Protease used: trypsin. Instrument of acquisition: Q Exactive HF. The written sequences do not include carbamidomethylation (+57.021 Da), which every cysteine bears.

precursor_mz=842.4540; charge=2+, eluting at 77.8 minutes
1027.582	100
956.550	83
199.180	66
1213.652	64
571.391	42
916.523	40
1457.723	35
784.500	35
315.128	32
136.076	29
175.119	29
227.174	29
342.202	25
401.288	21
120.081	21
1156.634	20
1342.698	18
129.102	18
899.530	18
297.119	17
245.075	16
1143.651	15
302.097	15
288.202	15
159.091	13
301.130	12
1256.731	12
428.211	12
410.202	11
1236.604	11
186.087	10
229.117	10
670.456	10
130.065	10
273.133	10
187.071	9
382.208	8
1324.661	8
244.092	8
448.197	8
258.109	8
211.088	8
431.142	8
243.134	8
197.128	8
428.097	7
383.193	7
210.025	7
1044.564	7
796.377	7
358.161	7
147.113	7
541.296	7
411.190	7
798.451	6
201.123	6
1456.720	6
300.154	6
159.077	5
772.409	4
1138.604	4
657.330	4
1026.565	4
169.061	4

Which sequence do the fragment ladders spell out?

A neutral mass of 1682.893 Da follows from the precursor at m/z 842.4540 with charge 2+.

From the C-terminus, the y series, with water plus one proton (19.018) as its origin:
y1 175.119: +156.101 = R
y2 288.202: +113.083 = L/I
y3 401.288: +113.086 = L/I
y5 571.391: +170.103 = possibly A + V, or G + L/I (order not shown)
y6 670.456: +99.065 = V
y7 784.500: +114.044 = N
y8 899.530: +115.030 = D
y9 956.550: +57.020 = G
y10 1027.582: +71.032 = A
y11 1156.634: +129.052 = E
y12 1213.652: +57.018 = G
y13 1342.698: +129.046 = perhaps E
y14 1457.723: +115.025 = D
From the last y ion to the intact peptide (MH+): 226.18 = perhaps L/I + L/I

b ions read from the N-terminal end; the starting point is a proton (1.007):
b2 227.174: +226.167 = perhaps L/I + L/I
b3 342.202: +115.028 = D

These singly charged ions give only part of the sequence: [gap 226.167]D[gap 129.046]GEAGDNV[gap 170.103]LLR. L stands for leucine or isoleucine, which have the same mass.

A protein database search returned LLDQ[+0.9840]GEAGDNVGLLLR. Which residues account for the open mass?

- LL: calculated 226.168, observed 226.167
- Q[+0.9840]: calculated 129.043, observed 129.046
- GL: calculated 170.106, observed 170.103
Its calculated mass is 1682.884 Da, and the precursor gives 1682.893.

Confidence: 95%
Annotation:
y10 1027.582
y9 956.550
a2 199.180
y12 1213.652
y5 571.391
y14 1457.723
y7 784.500
GEAG internal 315.128
y1 175.119
b2 227.174
b3 342.202
y3 401.288
y11 1156.634
y13 1342.698
y8 899.530
DQ[+0.9840] internal 245.075
DQ[+0.9840]G internal 302.097
y2 288.202
LD internal 229.117
y6 670.456
Q[+0.9840]G internal 187.071
AGD internal 244.092
GEA internal 258.109
DQ[+0.9840]GE internal 431.142
LDQ[+0.9840] internal 358.161
LD-CO internal 201.123
Q[+0.9840]G-CO internal 159.077
y11-H2O 1138.604